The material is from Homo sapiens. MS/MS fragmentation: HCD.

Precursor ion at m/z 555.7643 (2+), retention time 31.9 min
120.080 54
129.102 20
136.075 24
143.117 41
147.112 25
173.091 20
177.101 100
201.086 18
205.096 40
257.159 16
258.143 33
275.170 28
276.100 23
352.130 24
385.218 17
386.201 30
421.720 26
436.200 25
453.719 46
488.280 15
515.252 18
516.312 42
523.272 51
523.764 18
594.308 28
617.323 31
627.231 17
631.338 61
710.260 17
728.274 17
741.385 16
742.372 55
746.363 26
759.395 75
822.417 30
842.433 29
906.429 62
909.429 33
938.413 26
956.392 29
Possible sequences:
1) GFM(ox)QDLQQK, high, 99%
Elemental formula: C47H75N13O16S | Calculated mass: 1109.5175 Da | Share of listed intensity explained: 64% | Backbone bonds with an ion: 6 of 8 | Source protein: Macrosialin (CD68, P34810) | Protein positions: 226-234 | Observed mass: 1109.514 Da
Annotated peaks: {"immonium F": 120.080, "y1-H2O+": 129.102, "y1+": 147.112, "a2+": 177.101, "b2+": 205.096, "y2-H2O+": 257.159, "y2-NH3+": 258.143, "y2+": 275.170, "M(ox)Q internal": 276.100, "b3+": 352.130, "y3-H2O+": 385.218, "y3-NH3+": 386.201, "y7-CH4SO++": 421.720, "y7++": 453.719, "y4+": 516.312, "parent-CH4SO++": 523.764, "y5+": 631.338, "y6-H2O+": 741.385, "y6-NH3+": 742.372, "y6+": 759.395, "y7-CH4SO+": 842.433, "y7+": 906.429}